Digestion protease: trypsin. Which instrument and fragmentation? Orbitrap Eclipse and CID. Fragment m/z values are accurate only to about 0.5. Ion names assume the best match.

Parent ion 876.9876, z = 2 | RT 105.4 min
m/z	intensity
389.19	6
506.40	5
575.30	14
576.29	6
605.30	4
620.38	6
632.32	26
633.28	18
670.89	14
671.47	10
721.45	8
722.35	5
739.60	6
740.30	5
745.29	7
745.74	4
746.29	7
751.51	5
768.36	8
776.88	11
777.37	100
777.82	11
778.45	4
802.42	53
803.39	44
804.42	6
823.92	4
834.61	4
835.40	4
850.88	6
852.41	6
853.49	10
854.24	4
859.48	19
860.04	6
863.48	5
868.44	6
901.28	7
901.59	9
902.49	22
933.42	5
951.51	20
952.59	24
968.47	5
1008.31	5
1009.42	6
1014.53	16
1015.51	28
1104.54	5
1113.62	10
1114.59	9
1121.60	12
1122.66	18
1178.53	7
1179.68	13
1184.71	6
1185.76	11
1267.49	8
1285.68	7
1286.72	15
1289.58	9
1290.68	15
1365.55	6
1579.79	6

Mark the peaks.
y(3) 389.19, y(4) 575.30, y(4) iso1 576.29, y(5) 632.32, b(8)-H2O 721.45, y(6) 745.29, y(15)(2+) 777.37, y(7) 802.42, b(9) 852.41, y(8) 901.59, b(10)-H2O 933.42, b(10) 951.51, y(9) 1014.53, y(10) 1113.62, y(10) iso1 1114.59, b(12) 1121.60, b(13) 1178.53, y(11) 1184.71, y(12) 1285.68

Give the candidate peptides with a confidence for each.
EAPGLTAVLVGLGWDVR
Probability correct: 99%

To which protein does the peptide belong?
Tellurium resistance protein TerD (KY5_0445, A0A291Q1Q6), residues 16 to 32 (shared; other genes: 1).